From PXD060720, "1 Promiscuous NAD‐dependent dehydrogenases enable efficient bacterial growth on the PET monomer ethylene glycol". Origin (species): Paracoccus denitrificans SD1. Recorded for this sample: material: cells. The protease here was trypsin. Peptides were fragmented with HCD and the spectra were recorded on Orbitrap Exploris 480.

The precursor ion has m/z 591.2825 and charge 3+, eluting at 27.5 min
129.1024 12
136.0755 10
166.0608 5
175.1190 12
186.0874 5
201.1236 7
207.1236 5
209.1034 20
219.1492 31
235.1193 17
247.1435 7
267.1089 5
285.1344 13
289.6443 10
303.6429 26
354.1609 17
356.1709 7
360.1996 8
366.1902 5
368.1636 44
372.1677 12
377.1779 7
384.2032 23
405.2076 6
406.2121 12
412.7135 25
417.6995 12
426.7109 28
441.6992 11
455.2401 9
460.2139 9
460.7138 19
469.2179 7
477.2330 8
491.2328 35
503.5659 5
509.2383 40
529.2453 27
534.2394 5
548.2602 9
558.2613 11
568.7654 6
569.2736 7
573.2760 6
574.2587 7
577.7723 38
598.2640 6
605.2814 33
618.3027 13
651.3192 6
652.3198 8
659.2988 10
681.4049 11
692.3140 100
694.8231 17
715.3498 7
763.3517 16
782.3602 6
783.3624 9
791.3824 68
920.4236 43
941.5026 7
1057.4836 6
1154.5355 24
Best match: VFHAYPHEVSGGMGQR
How sure: very strong
Share of listed intensity explained: 68% | Protein match: ABC transporter related protein (Pden_1251, A1B1G2) | Residues: 146-161 | Taxon: Paracoccus denitrificans | Residues the ladder does not order: G12-M13, G14-Q15
Fragment ions: y7 = 692.31 | y8 = 791.38 | y9 = 920.42 | y14 3+ = 509.24 | y11 2+ = 577.77 | y6 = 605.28 | a2 = 219.15 | b7 2+ = 426.71 | y10 2+ = 529.25 | y11 = 1154.54 | b3 = 384.20 | internal-HA = 209.10 | y9 2+ = 460.71 | internal-PH = 235.12 | y13 2+ = 694.82 | y14 2+ = 763.35 | b5 = 618.30 | internal-FH = 285.13 | y1 = 175.12 | internal-HAY = 372.17 | y15 3+ = 558.26 | y12 2+ = 659.30 | immonium Y = 136.08 | y5 = 548.26 | b4 = 455.24 | y3 = 360.20 | b6 = 715.35 | internal-FHA = 356.17 | b2 = 247.14 | internal-HAYP = 469.22 | y10 = 1057.48 | y11-H2O 2+ = 568.77 | internal-PH-CO = 207.12 | b3-H2O = 366.19 | internal-HE = 267.11 | internal-GQ = 186.09